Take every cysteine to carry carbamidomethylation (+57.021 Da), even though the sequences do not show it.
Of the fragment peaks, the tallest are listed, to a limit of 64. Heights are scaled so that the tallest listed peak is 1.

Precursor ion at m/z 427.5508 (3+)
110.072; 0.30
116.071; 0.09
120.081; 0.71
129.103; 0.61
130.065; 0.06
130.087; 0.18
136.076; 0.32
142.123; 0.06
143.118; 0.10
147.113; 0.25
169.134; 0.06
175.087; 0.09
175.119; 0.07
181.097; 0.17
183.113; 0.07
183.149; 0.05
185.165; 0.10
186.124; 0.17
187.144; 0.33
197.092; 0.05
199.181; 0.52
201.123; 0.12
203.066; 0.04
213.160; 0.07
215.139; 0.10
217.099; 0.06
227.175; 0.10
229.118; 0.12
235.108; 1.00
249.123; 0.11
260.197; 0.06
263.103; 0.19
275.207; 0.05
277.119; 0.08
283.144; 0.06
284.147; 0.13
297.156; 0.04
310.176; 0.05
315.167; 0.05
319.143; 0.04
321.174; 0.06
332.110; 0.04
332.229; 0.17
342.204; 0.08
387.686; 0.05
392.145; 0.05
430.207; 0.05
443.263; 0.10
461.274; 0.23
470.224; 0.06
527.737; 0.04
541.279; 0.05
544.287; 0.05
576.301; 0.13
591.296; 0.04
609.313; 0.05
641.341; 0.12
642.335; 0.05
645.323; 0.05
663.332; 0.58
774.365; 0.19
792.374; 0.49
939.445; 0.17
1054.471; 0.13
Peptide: LLDFESDEGKK
Confidence: very strong
Modified residues: none | Elemental formula: C56H89N13O21 | Calculated mass: 1279.6296 Da | Intensity explained: 70% | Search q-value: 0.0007 | Protein: Threonine--tRNA ligase, cytoplasmic (THS1, P04801) | Location: 137-147 | Specificity: one end was not made by the enzyme | Residues whose order the peaks leave open: none
Fragment assignments: Imm-F (120.081), y_1-H2O (129.103), y_1-NH3 (130.087), y_1 (147.113), internal GK (186.124), a_2 (199.181), internal LD-CO (201.123), internal SD (203.066), b_2 (227.175), internal LD (229.118), internal DF-CO (235.108), internal FE-CO (249.123), internal DF (263.103), y_2 (275.207), internal FE (277.119), internal EGK-H2O (297.156), internal EGK (315.167), internal ESD (332.110), y_3 (332.229), b_3 (342.204), y_7-H2O^2 (387.686), internal DFE (392.145), y_4-H2O (443.263), y_4 (461.274), y_8^2 (470.224), y_9^2 (527.737), y_5 (576.301), y_6-H2O (645.323), y_6 (663.332), y_7-H2O (774.365), y_7 (792.374), y_8 (939.445), y_9 (1054.471)

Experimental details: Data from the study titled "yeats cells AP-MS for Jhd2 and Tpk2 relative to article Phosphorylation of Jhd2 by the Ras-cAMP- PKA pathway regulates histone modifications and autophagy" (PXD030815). The sample under study is from Saccharomyces cerevisiae. The sample: material: affinity-purified protein complexes from cell lysate; medium: YPD rich medium; time: grown to OD600 1.0; extract: anti-FLAG or IgG bead affinity purification, on-bead trypsin digest. enzyme=trypsin. Mass spectrometer: Q Exactive HF. Fragmentation method: HCD.